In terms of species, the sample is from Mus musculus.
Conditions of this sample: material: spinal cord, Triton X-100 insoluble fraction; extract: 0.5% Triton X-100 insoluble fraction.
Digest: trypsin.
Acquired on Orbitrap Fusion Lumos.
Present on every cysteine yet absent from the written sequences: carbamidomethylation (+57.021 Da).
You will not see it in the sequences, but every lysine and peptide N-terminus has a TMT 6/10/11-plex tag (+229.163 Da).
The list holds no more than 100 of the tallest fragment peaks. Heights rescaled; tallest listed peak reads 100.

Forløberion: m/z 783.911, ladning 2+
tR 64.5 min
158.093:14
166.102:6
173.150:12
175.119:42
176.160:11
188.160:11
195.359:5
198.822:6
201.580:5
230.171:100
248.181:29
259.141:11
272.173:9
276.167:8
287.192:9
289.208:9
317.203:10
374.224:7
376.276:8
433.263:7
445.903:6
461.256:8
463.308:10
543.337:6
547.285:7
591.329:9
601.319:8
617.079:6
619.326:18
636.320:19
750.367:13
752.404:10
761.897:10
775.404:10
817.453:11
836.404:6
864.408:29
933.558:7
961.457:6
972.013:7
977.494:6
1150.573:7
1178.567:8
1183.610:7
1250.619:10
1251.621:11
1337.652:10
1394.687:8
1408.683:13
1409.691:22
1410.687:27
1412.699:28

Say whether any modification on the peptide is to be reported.
No, there is none to report.

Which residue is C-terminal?
Arginine (R)

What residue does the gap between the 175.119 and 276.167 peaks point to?
Gap 101.048: threonine (T), residue mass 101.048.

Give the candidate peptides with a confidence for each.
SGSGTMNLGGSLTR (99%)

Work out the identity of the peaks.
  230.17 cleaved tag
  175.12 y1
  864.41 b7
  619.33 b5
  158.09 y1-NH3
  750.37 b6
  259.14 y2-NH3
  817.45 y8
  1251.62 y13 13C
  775.40 p-NH3(2+)
  1250.62 y13
  317.20 b1
  289.21 a1
  591.33 a5
  461.26 b3
  601.32 b5-H2O
  1178.57 b11
  276.17 y2
  374.22 b2
  433.26 a3
  1150.57 a11
  977.49 b8

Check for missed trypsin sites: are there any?
Missed cleavages: none.